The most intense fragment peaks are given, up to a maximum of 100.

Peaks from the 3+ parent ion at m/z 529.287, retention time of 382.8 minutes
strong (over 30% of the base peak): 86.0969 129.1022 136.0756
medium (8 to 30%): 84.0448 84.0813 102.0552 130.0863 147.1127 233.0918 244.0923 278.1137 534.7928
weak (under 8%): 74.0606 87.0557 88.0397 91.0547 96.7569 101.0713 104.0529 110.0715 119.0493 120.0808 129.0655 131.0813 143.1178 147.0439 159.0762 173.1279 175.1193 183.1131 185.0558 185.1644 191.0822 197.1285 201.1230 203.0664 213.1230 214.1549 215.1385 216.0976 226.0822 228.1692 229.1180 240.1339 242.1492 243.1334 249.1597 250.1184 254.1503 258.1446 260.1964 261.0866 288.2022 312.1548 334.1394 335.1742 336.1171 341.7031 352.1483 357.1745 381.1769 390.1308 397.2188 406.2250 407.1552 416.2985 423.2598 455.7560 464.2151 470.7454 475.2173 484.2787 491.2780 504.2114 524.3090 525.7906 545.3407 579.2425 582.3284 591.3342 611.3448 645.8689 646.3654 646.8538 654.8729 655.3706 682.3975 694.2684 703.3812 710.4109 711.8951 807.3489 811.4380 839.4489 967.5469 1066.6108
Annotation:
y(1) +K: 147.1127
y(1)^2: 74.0606
y(2) +I: 260.1964
y(3) +Y: 423.2598
y(4) +T: 524.3090
y(5) +S: 611.3448
y(6) +V: 710.4109
y(7) +E: 839.4489
y(8) +K: 967.5469
y(8)^2: 484.2787
y(9) +V: 1066.6108
y(11)^2 +EI: 654.8729
y(12)^2 +N: 711.8951
b(2) +YN: 278.1137
b(3) +E: 407.1552
y(1)-H2O: 129.1022
y(1)-NH3: 130.0863
y(11)-H2O^2: 645.8689
y(11)-NH3^2: 646.3654
y(12)-NH3^2: 703.3812
b(2)-NH3: 261.0866
b(3)-NH3: 390.1308
a(2): 250.1184
int(EV-CO): 201.1230
int(EI-CO): 215.1385
int(NE-CO): 216.0976
int(NE-H2O): 226.0822
int(VK): 228.1692
int(EV): 229.1180
int(KE-H2O): 240.1339
int(EI): 243.1334
int(NE): 244.0923
int(KE): 258.1446
int(STY-H2O): 334.1394
int(STY): 352.1483
int(NEI): 357.1745
E-H2O immonium: 84.0448
K-NH3 immonium: 84.0813
L/I immonium: 86.0969
N immonium: 87.0557
E immonium: 102.0552
Y immonium: 136.0756
y(11)^2+i: 655.3706
Best hit: YNEIVKEVSTYIK, almost certain
Matched intensity: 69%; Order not shown by the fragments: none
Likely co-fragmented peptide: DDKYGDLQISAVEHELRK [z=4] - y(3) 416.2985, y(4) 545.3407, b(5) 579.2425, y(5) 682.3975, b(6) 694.2684, b(7) 807.3489, y(6) 811.4380

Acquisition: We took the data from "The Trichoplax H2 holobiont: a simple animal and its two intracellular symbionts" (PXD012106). Organism of origin: Trichoplax sp. H2. Conditions of this sample: material: whole animals. Protease: trypsin. The fragmentation method was HCD, and the measurements were made on Q Exactive.